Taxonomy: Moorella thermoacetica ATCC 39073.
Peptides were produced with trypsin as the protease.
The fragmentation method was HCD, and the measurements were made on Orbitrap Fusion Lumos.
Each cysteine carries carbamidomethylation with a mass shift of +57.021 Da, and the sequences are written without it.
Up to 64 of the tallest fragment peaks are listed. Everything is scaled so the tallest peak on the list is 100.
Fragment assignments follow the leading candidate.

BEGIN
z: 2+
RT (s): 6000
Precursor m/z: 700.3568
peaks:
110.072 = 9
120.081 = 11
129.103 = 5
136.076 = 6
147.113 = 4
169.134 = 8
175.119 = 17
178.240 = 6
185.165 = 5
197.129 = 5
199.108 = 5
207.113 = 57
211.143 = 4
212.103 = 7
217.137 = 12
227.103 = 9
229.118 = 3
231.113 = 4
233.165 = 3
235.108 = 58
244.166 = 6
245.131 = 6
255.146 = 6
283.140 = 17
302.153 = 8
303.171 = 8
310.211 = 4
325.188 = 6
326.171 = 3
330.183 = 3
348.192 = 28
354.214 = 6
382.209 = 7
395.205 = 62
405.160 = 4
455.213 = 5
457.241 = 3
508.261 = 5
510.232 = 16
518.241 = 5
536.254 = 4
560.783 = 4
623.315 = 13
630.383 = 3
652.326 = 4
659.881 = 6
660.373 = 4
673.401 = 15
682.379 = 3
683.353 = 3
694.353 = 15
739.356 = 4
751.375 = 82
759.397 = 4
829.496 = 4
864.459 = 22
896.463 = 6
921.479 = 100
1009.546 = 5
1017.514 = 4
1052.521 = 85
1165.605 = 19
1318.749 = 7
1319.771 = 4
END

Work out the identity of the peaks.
{"175.12": "y1+", "395.21": "y3+", "510.23": "y4+", "623.32": "y5+", "694.35": "y6+", "751.38": "y7+", "864.46": "y8+", "921.48": "y9+", "1052.52": "y10+", "1165.61": "y11+", "235.11": "b2+", "348.19": "b3+", "536.25": "b5+", "330.18": "b3-H2O+", "518.24": "b5-H2O+", "207.11": "a2+", "508.26": "a5+", "217.14": "int IM-CO", "229.12": "int LD", "245.13": "int IM", "302.15": "int IMG", "120.08": "imm. F", "136.08": "imm. Y"}

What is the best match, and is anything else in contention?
{"SFIMGLGALDGYR": "99%"}

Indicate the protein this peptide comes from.
Extradiol ring-cleavage dioxygenase, class III enzyme, subunit B (Moth_2295, Q2RG57), residues 238 to 250 (shared; other genes: 3).

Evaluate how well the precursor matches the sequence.
Referenced to the computed m/z of 700.3556, the error is +1.8 ppm.